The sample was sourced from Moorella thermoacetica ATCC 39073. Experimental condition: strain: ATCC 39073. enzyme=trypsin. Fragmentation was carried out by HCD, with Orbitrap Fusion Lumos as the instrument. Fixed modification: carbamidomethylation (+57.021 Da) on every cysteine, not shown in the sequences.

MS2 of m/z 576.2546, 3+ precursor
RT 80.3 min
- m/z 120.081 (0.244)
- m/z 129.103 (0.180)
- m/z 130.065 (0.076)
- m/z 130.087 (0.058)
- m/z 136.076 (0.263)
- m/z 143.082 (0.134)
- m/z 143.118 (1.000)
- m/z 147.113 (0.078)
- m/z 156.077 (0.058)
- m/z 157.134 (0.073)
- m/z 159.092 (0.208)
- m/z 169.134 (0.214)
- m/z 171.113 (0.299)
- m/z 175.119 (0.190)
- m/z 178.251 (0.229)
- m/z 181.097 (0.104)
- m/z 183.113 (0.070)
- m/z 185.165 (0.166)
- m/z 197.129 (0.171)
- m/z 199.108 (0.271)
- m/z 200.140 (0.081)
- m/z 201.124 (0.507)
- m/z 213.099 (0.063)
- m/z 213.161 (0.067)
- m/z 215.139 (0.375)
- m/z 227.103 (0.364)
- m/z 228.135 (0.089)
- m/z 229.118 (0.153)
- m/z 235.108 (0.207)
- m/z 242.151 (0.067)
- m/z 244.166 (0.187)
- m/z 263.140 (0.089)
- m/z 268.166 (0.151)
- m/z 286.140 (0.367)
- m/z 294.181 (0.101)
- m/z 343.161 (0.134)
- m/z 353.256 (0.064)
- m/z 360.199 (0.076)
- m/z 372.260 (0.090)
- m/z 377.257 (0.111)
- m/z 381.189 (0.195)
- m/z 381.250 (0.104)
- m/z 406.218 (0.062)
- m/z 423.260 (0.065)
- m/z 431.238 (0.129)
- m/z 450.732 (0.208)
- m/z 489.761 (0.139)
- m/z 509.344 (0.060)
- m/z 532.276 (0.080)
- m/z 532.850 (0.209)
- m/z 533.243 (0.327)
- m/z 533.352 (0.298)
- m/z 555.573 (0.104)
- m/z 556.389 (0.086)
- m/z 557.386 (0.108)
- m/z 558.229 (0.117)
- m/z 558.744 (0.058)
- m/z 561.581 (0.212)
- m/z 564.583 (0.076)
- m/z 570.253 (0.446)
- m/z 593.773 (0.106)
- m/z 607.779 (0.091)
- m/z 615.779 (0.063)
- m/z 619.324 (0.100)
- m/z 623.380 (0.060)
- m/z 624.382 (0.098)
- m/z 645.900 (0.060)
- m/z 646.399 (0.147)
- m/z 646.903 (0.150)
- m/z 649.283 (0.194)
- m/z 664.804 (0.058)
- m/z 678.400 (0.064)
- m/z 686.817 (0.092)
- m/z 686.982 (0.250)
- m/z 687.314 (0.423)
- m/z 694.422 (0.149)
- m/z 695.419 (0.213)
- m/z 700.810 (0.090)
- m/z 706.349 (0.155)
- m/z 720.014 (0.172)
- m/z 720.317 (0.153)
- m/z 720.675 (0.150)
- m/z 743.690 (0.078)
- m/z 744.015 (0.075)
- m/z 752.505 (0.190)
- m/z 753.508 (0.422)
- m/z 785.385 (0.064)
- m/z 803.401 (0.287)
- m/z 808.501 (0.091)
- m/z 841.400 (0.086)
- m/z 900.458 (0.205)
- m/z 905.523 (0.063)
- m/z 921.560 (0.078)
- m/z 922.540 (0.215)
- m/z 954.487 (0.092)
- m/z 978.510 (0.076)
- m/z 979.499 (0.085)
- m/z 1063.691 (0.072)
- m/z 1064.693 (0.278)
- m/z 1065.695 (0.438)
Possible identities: no peptide assigned